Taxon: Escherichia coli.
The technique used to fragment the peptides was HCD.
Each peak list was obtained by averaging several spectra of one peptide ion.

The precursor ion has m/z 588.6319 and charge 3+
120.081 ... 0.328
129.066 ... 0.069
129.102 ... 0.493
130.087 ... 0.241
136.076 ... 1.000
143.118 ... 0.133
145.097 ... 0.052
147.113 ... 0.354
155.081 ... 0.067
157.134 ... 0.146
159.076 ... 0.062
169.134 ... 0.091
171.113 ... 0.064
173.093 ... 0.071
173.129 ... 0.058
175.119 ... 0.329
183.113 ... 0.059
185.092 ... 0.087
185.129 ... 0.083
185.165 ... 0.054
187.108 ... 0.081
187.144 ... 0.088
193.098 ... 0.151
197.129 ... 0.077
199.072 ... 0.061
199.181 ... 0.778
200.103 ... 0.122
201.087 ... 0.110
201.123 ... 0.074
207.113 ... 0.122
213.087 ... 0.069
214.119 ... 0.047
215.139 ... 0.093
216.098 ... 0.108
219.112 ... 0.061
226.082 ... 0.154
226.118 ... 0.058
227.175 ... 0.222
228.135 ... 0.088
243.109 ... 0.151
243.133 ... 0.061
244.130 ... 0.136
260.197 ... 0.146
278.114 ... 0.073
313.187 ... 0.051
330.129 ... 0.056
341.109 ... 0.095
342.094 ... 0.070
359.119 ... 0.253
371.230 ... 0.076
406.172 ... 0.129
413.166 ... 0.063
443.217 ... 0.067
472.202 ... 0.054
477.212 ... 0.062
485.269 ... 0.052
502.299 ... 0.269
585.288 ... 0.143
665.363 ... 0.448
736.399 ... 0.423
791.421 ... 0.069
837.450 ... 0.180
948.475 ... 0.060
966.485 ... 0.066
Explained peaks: {"y1": 147.113, "y2": 260.197, "y4": 502.299, "y5": 665.363, "y6": 736.399, "y7": 837.450, "y8": 966.485, "b2": 227.175, "b5": 585.288, "y1-H2O": 129.102, "y1-NH3": 130.087, "y3-NH3": 371.230, "y4-NH3": 485.269, "y8-H2O": 948.475, "a2": 199.181, "int. TA-CO": 145.097, "int. TA-H2O": 155.081, "int. TA": 173.093, "int. VN": 214.119, "int. NQ": 243.109, "int. YN": 278.114, "int. DDV": 330.129, "int. QDD": 359.119, "int. YNQ": 406.172, "int. IQDD": 472.202, "int. AYNQ": 477.212, "Y immonium": 136.076}
Peptide: LIQDDVNETAYNQIK [99%]
Modified residues: none | Share of listed intensity explained: 62% | Backbone bonds with an ion: 9 of 14 | Protein's organism: Escherichia coli | Order not fixed by the main ion series: Q3-D5, V6-N7, N12-Q13